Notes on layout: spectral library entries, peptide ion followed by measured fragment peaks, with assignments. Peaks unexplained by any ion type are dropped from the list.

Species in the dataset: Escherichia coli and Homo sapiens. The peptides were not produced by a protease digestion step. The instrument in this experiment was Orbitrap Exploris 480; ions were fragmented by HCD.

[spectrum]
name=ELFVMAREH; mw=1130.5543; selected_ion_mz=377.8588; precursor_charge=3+
|Product m/z|int|ion|
|---:|---:|---:|
|110.071|144|imm H|
|120.081|999|imm F|
|156.077|94|y1|
|203.121|68|int VM-CO|
|215.139|138|a2|
|219.149|301|int FV-CO|
|225.124|39|b2-H2O|
|231.117|24|int VM|
|247.144|82|int FV|
|256.633|28|y4^2+|
|297.150|17|y7^3+|
|322.153|206|y5^2+|
|359.189|20|int MAR|
|371.687|139|y6^2+|
|441.218|29|y3|
|445.220|55|y7^2+|
|488.227|26|int MARE|
|512.257|245|y4|
|643.297|580|y5|
|742.366|106|y6|
Confidence: 99%

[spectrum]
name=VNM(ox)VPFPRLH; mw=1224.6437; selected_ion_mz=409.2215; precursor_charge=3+
|Product m/z|int|ion|
|---:|---:|---:|
|110.071|71|imm H|
|120.081|210|imm F|
|156.077|82|y1|
|186.124|24|a2|
|197.092|43|b2-NH3|
|197.127|13|int VP|
|214.119|59|b2|
|217.134|123|int PF-CO|
|219.116|165|int M(ox)V-CO|
|245.128|50|int PF|
|247.111|23|int M(ox)V|
|254.162|15|int PR|
|261.661|20|y4^2+|
|262.086|386|int NM(ox)|
|269.160|25|y2|
|297.156|51|b3-CH4SO|
|335.191|26|y5^2+|
|344.128|33|b3-NH3|
|361.154|95|b3|
|383.721|152|y6^2+|
|425.263|16|y3|
|433.256|23|y7^2+|
|460.218|23|b4|
|498.283|23|int PFPR|
|505.289|32|y4-NH3|
|522.315|393|y4|
|611.368|24|int PFPRL|
|669.382|113|y5|
|749.411|26|y6-NH3|
|766.436|999|y6|
|865.503|115|y7|
Confidence: 99%